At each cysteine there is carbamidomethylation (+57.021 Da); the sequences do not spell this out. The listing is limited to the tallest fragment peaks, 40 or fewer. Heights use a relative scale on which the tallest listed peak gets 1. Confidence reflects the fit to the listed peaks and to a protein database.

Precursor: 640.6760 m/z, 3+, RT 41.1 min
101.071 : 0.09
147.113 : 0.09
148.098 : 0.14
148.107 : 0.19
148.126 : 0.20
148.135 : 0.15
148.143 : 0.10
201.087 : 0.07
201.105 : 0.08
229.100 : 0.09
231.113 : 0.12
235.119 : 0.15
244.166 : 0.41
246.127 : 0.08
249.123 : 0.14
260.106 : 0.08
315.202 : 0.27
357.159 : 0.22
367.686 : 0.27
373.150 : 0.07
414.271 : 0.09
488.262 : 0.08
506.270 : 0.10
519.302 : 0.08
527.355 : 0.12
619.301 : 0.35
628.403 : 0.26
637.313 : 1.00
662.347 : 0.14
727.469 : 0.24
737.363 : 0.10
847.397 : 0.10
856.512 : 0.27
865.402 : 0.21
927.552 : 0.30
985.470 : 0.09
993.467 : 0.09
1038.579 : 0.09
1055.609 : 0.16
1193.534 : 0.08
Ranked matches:
1. HPALSMPMQAEVTLVAPK, 99%
PTMs: none
Calculated monoisotopic mass: 1919.0009 Da
Precursor mass error: +2.8 ppm
Bond coverage: 14 of 17
Organism: Homo sapiens
Neutral mass: 1919.006 Da
What each peak is:
101.071 : 0.09 <imm(Q)>
147.113 : 0.09 <y1>
148.098 : 0.14 <none>
148.107 : 0.19 <none>
148.126 : 0.20 <none>
148.135 : 0.15 <none>
148.143 : 0.10 <none>
201.087 : 0.07 <int(AE)>
201.105 : 0.08 <int(MP-CO)>
229.100 : 0.09 <int(MP)>
231.113 : 0.12 <none>
235.119 : 0.15 <b2>
244.166 : 0.41 <y2>
246.127 : 0.08 <none>
249.123 : 0.14 <none>
260.106 : 0.08 <int(MQ)>
315.202 : 0.27 <y3>
357.159 : 0.22 <int(PMQ)>
367.686 : 0.27 <b7²⁺>
373.150 : 0.07 <none>
414.271 : 0.09 <y4>
488.262 : 0.08 <b5-H2O>
506.270 : 0.10 <b5>
519.302 : 0.08 <y10-H2O²⁺>
527.355 : 0.12 <y5>
619.301 : 0.35 <b6-H2O>
628.403 : 0.26 <y6>
637.313 : 1.00 <b6>
662.347 : 0.14 <none>
727.469 : 0.24 <y7>
737.363 : 0.10 <none>
847.397 : 0.10 <b8-H2O>
856.512 : 0.27 <y8>
865.402 : 0.21 <b8>
927.552 : 0.30 <y9>
985.470 : 0.09 <none>
993.467 : 0.09 <b9>
1038.579 : 0.09 <y10-NH3>
1055.609 : 0.16 <y10>
1193.534 : 0.08 <b11>

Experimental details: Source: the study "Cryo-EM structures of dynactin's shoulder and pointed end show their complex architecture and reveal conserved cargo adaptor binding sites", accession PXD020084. Sample: Homo sapiens. Experimental condition: run type: fraction series; material: purified dynactin complex from brain; treatment: BS3 crosslinking; dose: 1.5 mM BS3; time: 2 hours crosslinking at 4 °C; extract: peptide size exclusion crosslink enrichment; fraction: SEC fraction 10. The digest was prepared with trypsin. Spectrometer: Orbitrap Fusion Lumos.